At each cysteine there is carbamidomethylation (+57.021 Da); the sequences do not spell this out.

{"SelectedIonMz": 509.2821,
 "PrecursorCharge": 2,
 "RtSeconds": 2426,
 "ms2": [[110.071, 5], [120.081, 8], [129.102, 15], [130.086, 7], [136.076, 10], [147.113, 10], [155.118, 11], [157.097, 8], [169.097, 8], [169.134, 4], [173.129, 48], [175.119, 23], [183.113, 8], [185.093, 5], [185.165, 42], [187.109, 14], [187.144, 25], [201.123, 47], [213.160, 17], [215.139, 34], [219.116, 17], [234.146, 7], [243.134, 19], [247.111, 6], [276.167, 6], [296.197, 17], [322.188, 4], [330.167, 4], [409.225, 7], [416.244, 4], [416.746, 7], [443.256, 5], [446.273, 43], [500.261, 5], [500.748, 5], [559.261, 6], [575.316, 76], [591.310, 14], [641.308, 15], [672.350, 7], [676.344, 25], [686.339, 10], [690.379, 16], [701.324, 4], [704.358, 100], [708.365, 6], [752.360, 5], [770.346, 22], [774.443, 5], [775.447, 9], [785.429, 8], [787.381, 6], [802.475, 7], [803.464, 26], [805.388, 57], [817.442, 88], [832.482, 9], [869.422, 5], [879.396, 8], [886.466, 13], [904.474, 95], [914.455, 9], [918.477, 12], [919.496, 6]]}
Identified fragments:
* 173.129 = a2
* 175.119 = y1
* 183.113 = b2-H2O
* 187.144 = internal-LT-CO
* 201.123 = b2
* 215.139 = internal-LT
* 243.134 = internal-LE
* 276.167 = y2
* 296.197 = b3-H2O
* 330.167 = internal-SLE
* 409.225 = y7++
* 446.273 = y4
* 575.316 = y5
* 704.358 = y6
* 817.442 = y7
* 886.466 = y8-H2O
* 904.474 = y8
First choice: LSLEEGLTR (confidence 99%)
Modifications: none
Chemical formula: C43H76N12O16
Theoretical neutral mass: 1016.5502 Da
Precursor error: -0.6 ppm
Matched intensity: 56%
Organism: Mus musculus
Neutral mass: 1016.550 Da
Residues whose order the peaks leave open: G6-L7

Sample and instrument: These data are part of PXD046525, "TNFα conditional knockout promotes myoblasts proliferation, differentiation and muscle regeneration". The sample was sourced from Mus musculus. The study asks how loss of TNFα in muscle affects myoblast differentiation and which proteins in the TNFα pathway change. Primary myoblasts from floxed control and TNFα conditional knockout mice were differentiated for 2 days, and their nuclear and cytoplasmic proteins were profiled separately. The sample: material: primary myoblasts; genotype: floxed control (Tnf flox); time: 2 days differentiation; extract: nuclear protein fraction. enzyme=trypsin. Recorded with HCD fragmentation (instrument: Orbitrap Exploris 480).